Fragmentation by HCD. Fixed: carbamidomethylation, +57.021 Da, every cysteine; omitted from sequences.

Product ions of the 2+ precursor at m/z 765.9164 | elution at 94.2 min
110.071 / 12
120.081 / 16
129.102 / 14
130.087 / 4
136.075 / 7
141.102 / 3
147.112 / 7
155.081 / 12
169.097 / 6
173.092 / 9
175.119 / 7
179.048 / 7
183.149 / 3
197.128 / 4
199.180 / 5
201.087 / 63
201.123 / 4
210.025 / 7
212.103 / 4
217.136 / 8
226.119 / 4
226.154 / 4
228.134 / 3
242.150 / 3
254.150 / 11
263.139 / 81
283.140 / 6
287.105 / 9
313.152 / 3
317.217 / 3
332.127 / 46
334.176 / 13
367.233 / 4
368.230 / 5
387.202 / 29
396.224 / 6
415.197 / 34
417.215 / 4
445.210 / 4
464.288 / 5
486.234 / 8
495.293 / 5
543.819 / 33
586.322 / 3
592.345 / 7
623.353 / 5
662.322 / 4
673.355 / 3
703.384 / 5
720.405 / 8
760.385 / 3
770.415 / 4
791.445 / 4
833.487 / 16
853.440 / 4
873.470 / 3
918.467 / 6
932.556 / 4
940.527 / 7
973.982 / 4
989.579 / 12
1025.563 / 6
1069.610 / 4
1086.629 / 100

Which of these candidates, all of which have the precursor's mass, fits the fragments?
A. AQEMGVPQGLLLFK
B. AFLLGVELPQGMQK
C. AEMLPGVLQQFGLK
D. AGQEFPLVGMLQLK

Option C: AEMLPGVLQQFGLK. Matches (b and y ions) = 1 for A, 1 for B, 14 for C and 1 for D.

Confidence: highly likely
Ions assigned:
- imm F, 120.081
- y(1)-H2O, 129.102
- y(1)-NH3, 130.087
- y(1), 147.112
- int(PG), 155.081
- a(2), 173.092
- b(2), 201.087
- int(LQ), 242.150
- int(PGV), 254.150
- y(3), 317.217
- b(3), 332.127
- int(LPGV), 367.233
- a(4), 417.215
- b(4), 445.210
- y(4), 464.288
- y(9)^2, 495.293
- y(10)^2, 543.819
- y(5), 592.345
- int(PGVLQQ), 623.353
- y(6), 720.405
- y(7), 833.487
- y(8), 932.556
- y(9), 989.579
- y(10)-NH3, 1069.610
- y(10), 1086.629